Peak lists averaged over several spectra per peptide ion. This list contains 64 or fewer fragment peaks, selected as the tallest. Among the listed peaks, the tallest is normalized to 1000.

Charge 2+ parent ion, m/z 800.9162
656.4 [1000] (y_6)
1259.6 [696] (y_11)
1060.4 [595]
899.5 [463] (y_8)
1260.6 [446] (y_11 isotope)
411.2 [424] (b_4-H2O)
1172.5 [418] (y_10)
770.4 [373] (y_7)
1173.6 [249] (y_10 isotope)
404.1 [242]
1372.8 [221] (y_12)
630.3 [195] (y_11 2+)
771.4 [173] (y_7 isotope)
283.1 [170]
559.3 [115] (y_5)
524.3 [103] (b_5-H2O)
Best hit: EVLSLC(cam)ENPALLDK
Assignment confidence: very strong, 99%
Modified residues: carbamidomethylation on C6
Chemical formula: C69H117N17O24S
Intensity explained: 83%
Residues whose order the peaks leave open: E1-V2, L5-C6, A10-K14

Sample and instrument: Sample origin: Zea mays. Fragmentation was done with HCD. Fragments were measured at unit resolution, so match them within 0.5 m/z.